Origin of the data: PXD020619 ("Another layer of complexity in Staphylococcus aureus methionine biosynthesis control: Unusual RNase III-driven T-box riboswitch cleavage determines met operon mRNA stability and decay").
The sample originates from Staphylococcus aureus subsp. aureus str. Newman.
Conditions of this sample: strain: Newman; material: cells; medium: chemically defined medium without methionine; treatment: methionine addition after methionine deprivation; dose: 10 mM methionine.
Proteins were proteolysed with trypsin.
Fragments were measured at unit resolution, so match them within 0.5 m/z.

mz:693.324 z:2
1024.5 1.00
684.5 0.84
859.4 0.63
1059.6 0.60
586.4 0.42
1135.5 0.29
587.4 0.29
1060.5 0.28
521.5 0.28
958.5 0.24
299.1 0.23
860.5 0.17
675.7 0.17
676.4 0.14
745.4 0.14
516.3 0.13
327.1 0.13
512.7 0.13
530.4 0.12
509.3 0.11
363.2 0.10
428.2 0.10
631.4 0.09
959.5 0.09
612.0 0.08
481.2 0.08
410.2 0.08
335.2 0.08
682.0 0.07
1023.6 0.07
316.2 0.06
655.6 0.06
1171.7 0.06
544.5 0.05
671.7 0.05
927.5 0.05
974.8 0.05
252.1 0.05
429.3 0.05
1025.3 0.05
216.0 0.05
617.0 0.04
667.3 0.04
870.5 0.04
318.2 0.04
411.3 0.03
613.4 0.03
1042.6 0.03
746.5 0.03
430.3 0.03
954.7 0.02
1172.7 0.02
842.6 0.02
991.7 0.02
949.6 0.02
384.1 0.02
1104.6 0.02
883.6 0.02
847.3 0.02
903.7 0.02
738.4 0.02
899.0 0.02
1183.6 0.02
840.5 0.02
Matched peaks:
a(2) or y(2)-NH3: 299.1
y(2): 316.2
b(2): 327.1
b(3)-H2O: 410.2
b(3): 428.2
y(3): 429.3
b(4)-H2O: 509.3
y(4): 516.3
y(9)-H2O++: 521.5
y(9)++: 530.4
y(10)++: 612.0
y(5): 631.4
precursor-H2O++: 684.5
b(6)-NH3: 738.4
y(6): 745.4
y(6) isotope: 746.5
y(7): 859.4
y(7) isotope: 860.5
b(7): 870.5
y(8): 958.5
y(8) isotope: 959.5
y(9): 1059.6
y(9) isotope: 1060.5
b(10)-H2O: 1183.6
Interpretation: YYTVNNDSIMR[Label:13C(6)15N(4)], 0.99
Molecular formula: C53[13C]6H90N12[15N]4O20S; Share of listed intensity explained: 54%; Protein's organism: Staphylococcus aureus; Observed mass: 1384.633 Da; Order not fixed by the main ion series: M10-R11